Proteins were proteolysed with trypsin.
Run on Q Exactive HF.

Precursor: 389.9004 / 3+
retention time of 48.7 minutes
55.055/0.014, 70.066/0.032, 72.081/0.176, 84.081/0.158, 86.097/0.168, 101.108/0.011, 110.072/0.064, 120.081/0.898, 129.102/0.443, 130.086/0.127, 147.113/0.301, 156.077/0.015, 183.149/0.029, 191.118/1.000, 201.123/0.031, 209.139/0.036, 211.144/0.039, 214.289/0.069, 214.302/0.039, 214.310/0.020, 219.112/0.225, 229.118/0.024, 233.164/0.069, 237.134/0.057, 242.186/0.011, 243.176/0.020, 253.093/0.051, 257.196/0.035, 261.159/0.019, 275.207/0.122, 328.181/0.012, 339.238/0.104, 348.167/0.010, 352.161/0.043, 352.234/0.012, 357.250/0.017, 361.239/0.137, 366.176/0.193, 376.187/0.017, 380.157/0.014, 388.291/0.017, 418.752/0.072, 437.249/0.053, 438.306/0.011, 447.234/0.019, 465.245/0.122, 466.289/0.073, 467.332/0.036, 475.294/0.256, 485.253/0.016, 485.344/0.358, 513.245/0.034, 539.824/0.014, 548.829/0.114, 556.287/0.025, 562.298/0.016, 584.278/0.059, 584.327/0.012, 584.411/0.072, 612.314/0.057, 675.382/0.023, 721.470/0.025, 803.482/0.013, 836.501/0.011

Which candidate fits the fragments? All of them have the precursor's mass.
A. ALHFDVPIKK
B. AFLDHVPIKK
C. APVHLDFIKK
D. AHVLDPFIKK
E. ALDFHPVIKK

Answer: B (AFLDHVPIKK). The b and y ions that match come to 8 for A, 14 for B, 4 for C, 4 for D and 8 for E.

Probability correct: 99%
Fragment assignments: 70.066 -> imm P | 72.081 -> imm V | 84.081 -> imm K-NH3 | 86.097 -> imm L/I | 101.108 -> imm K | 110.072 -> imm H | 120.081 -> imm F | 129.102 -> y1-H2O | 130.086 -> y1-NH3 | 147.113 -> y1 | 183.149 -> PI-CO internal | 191.118 -> a2 | 201.123 -> LD-CO internal | 209.139 -> HV-CO internal | 211.144 -> PI internal | 219.112 -> b2 | 229.118 -> LD internal | 233.164 -> FL-CO internal | 237.134 -> HV internal | 242.186 -> IK internal | 243.176 -> y4++ | 253.093 -> DH internal | 257.196 -> y2-H2O | 261.159 -> FL internal | 275.207 -> y2 | 339.238 -> PIK internal | 352.161 -> DHV internal | 361.239 -> y6++ | 366.176 -> LDH internal | 376.187 -> FLD internal | 388.291 -> y3 | 418.752 -> y7++ | 438.306 -> VPIK internal | 465.245 -> LDHV internal | 466.289 -> y8-H2O++ | 467.332 -> y4-H2O | 475.294 -> y8++ | 485.344 -> y4 | 513.245 -> FLDH internal | 539.824 -> y9-H2O++ | 548.829 -> y9++ | 556.287 -> a5 | 584.278 -> b5 | 584.411 -> y5 | 721.470 -> y6 | 836.501 -> y7